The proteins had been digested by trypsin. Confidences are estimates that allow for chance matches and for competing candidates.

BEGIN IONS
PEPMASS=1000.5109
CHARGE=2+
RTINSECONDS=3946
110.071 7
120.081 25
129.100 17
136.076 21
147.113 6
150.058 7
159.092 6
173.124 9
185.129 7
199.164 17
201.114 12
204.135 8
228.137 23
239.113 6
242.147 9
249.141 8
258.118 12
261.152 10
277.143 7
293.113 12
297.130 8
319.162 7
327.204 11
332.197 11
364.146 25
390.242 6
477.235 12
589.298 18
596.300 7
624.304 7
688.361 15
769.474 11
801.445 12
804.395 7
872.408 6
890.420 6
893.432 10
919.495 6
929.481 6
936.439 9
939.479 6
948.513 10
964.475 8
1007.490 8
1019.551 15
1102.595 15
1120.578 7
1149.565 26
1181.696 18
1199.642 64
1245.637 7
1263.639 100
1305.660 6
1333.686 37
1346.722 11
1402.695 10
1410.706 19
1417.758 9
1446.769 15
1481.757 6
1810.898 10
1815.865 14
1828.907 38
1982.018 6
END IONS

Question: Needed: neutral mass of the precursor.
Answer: That works out to 1999.007 Da: (m/z − 1.00728) × 2.

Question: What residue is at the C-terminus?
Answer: Lysine, i.e. K.

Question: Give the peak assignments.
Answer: 147.11 (y1+ +K) | 204.14 (y2+ +G) | 261.15 (y3+ +G) | 332.20 (y4+ +A) | 589.30 (y6+ +EQ) | 688.36 (y7+ +V) | 801.45 (y8+ +L) | 948.51 (y9+ +F) | 1019.55 (y10+ +A) | 1263.64 (y12+ +PM[Oxidation]) | 1410.71 (y13+ +F) | 1481.76 (y14+ +A) | 390.24 (b3+ +LLY) | 1102.60 (y11-CH4SO+) | 1149.57 (y11-NH3+) | 1199.64 (y12-CH4SO+) | 1245.64 (y12-H2O+) | 477.24 (int. LYEA) | 120.08 (imm. F) | 136.08 (imm. Y)

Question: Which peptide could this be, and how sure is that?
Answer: LLYEAFPM[Oxidation]AFLVEQAGGK
Probability: 99%